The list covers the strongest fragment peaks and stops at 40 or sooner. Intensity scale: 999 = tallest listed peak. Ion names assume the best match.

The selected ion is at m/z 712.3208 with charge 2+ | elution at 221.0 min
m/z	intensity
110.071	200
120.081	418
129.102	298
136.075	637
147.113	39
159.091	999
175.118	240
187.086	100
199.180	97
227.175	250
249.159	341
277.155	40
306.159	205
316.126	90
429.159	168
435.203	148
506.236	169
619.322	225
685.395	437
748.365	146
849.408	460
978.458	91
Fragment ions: 175.118 = y(1) | 306.159 = y(2) | 435.203 = y(3) | 506.236 = y(4) | 619.322 = y(5) | 748.365 = y(6) | 849.408 = y(7) | 978.458 = y(8) | 429.159 = b(3)-NH3 | 316.126 = WE internal | 159.091 = immonium W
Ranking:
1. QMWETELAEMR	99%
Modified residues: none; Formula: C60H94N16O20S2; Calculated mass: 1422.6272 Da; Error: -0.1 ppm; Matched intensity: 51%; Backbone bonds with an ion: 8 of 10; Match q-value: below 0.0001; Protein: Aminotransferase (tyrB, Q88LG1); Position in protein: 307-317; Precursor neutral mass: 1422.627 Da; Residues the ladder does not order: Q1-W3

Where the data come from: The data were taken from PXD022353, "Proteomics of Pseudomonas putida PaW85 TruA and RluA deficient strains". Taxonomy: Pseudomonas putida KT2440. Experimental condition: strain: PaW85 (KT2440 isogenic); material: whole cells; genotype: rluA deletion; medium: M9 glucose + casamino acids; time: mid-log phase. Proteins were subjected to digestion with trypsin. Instrument for these spectra: LTQ Orbitrap XL.